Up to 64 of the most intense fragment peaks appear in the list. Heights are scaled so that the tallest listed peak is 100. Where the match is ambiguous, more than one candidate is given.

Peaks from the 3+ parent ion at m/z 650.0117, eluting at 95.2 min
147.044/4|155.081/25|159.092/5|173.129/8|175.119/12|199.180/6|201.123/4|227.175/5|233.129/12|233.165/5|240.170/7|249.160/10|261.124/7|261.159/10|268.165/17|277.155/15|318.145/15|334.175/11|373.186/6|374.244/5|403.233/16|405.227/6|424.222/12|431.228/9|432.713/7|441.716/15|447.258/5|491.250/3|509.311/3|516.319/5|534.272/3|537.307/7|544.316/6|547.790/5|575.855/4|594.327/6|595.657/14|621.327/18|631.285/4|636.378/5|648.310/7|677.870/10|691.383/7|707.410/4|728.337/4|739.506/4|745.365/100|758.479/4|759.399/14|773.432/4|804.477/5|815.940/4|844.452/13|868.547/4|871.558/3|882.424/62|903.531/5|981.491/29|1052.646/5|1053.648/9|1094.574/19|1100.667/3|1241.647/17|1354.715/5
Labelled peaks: 175.119 (y1 +R); 405.227 (y3 +MV); 534.272 (y4 +E); 648.310 (y5 +N); 745.365 (y6 +P); 373.186 (y6^2); 882.424 (y7 +H); 441.716 (y7^2); 981.491 (y8 +V); 491.250 (y8^2); 1094.574 (y9 +L); 547.790 (y9^2); 1241.647 (y10 +F); 621.327 (y10^2); 1354.715 (y11 +L); 677.870 (y11^2); 759.399 (y12^2 +Y); 815.940 (y13^2 +I); 844.452 (y14^2 +G); 595.657 (y15^3 +P); 261.124 (b2 +YP); 318.145 (b3 +G); 431.228 (b4 +I); 631.285 (y5-17); 728.337 (y6-17); 432.713 (y7-18^2); 233.129 (a2); 403.233 (a4); 155.081 (internal PG); 233.165 (internal LF-28); 249.160 (internal IY-28); 261.159 (internal LF); 268.165 (internal PGI); 277.155 (internal IY); 334.175 (internal GIY); 374.244 (internal LFL); 424.222 (internal YLF); 447.258 (internal GIYL); 537.307 (internal IYLF); 544.316 (internal PGIYL); 691.383 (internal PGIYLF)
Ranking: {"YPGIYLFLVHPNEMVR": "99%"}
Chemical formula: C93H138N22O22S
Calculated monoisotopic mass: 1947.0077 Da
Intensity explained: 84%
Bond coverage: 14 of 15
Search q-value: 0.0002
Protein: Senataxin (Setx, A0A8I5ZYQ6)
Residues: 153-168
Taxon: Rattus norvegicus
Measured neutral mass: 1947.013 Da

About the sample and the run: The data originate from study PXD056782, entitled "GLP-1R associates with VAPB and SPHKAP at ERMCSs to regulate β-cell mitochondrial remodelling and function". Source organism: Rattus norvegicus. The study asks how the activated GLP-1 receptor in pancreatic beta cells links to mitochondrial remodelling. Anti-FLAG co-immunoprecipitates from rat INS-1 832/3 cells stably expressing SNAP/FLAG-tagged human GLP-1R were analysed by label-free LC-MS/MS to define receptor interactors under vehicle versus brief agonist stimulation. The enzyme used for digestion was trypsin. Instrument: Q Exactive (fragmentation by HCD).